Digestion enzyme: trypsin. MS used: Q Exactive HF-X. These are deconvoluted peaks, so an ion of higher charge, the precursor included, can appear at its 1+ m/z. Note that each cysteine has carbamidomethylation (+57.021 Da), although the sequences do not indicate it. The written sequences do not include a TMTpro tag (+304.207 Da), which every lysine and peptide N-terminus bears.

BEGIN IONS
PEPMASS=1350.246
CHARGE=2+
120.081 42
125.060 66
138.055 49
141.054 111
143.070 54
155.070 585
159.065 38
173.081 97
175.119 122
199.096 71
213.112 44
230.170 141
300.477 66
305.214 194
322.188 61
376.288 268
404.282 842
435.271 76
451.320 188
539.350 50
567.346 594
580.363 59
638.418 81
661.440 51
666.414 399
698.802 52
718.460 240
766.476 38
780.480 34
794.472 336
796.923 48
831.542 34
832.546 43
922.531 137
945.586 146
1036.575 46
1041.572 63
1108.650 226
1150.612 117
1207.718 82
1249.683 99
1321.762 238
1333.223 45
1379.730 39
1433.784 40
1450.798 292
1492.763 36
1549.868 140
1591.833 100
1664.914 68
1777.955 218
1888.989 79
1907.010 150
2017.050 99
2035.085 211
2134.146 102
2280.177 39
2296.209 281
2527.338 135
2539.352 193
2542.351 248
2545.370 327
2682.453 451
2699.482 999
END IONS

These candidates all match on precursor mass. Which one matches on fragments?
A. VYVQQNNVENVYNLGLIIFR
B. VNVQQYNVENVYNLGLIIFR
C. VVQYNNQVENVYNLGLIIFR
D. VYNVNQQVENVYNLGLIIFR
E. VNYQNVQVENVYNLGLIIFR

Option A. A count of matched b and y ions gives 24 for A, 19 for B, 19 for C, 20 for D and 18 for E.

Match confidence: 99%
Matched peaks: imm(F) at 120.08, y1+ at 175.12, tag ion at 305.21, y2+ at 322.19, a1+ at 376.29, b1+ at 404.28, y3+ at 435.27, a2+ at 539.35, b2+ at 567.35, a3+ at 638.42, y5+ at 661.44, b3+ at 666.41, y6+ at 718.46, a4+ at 766.48, b4+ at 794.47, y7+ at 831.54, b5+ at 922.53, y8+ at 945.59, b6+ at 1036.58, y9+ at 1108.65, b7+ at 1150.61, y10+ at 1207.72, b8+ at 1249.68, y11+ at 1321.76, y12-NH3+ at 1433.78, y12+ at 1450.80, b10+ at 1492.76, y13+ at 1549.87, b11+ at 1591.83, y15+ at 1777.96, y16-NH3+ at 1888.99, y17-NH3+ at 2017.05, y19+ at 2296.21, prec+ at 2699.48